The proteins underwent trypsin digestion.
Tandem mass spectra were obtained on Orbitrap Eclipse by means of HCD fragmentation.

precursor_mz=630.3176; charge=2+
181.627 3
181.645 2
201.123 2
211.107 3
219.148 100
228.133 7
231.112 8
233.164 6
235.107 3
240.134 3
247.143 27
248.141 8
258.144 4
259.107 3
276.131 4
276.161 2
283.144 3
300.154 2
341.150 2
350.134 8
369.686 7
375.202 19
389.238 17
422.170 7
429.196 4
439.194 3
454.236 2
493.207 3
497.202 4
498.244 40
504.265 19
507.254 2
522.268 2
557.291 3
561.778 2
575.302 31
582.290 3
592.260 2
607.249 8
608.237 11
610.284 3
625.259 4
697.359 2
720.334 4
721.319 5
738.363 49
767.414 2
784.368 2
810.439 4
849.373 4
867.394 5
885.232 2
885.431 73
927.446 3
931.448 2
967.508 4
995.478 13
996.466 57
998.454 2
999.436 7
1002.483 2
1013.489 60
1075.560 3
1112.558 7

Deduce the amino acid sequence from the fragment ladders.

The precursor m/z of 630.3176 at charge 2+ translates to a neutral mass of 1258.621 Da.

From the C-terminus, the y series, with water plus one proton (19.018) as its origin:
y ion 389.238: +370.220 = a gap, left open
y ion 504.265: +115.027 = D
y ion 575.302: +71.037 = A
y ion 738.363: +163.061 = Y
y ion 885.431: +147.068 = F
y ion 1013.489: +128.058 = Q
y ion 1112.558: +99.069 = V
End of the y ladder to MH+: 147.07 = F

b fragments, read from the N-terminus, starting with one proton (1.007):
b2 247.143: +246.136 = a gap consistent with F + V
b3 375.202: +128.059 = Q
b4 522.268: +147.066 = F

Sequence with mass gaps: FVQFYAD[370.220].

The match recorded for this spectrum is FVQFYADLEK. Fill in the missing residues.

LEK weighs 370.222, for the gap of 370.220.
The whole peptide comes to 1258.623 Da, against 1258.621 measured.

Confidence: 99%
Interpreted peaks: 219.148 (a2), 228.133 (int VQ), 235.107 (int YA), 247.143 (b2), 248.141 (int QF-28), 258.144 (y2-18), 276.131 (int QF), 300.154 (int ADL), 350.134 (int YAD), 369.686 (y6^2), 375.202 (b3), 389.238 (y3), 429.196 (int ADLE), 439.194 (int QFY), 497.202 (int FYAD), 498.244 (y8-18^2), 504.265 (y4), 507.254 (y8^2), 522.268 (b4), 557.291 (y5-18), 575.302 (y5), 738.363 (y6), 885.431 (y7), 995.478 (y8-18), 996.466 (y8-17), 1013.489 (y8), 1112.558 (y9)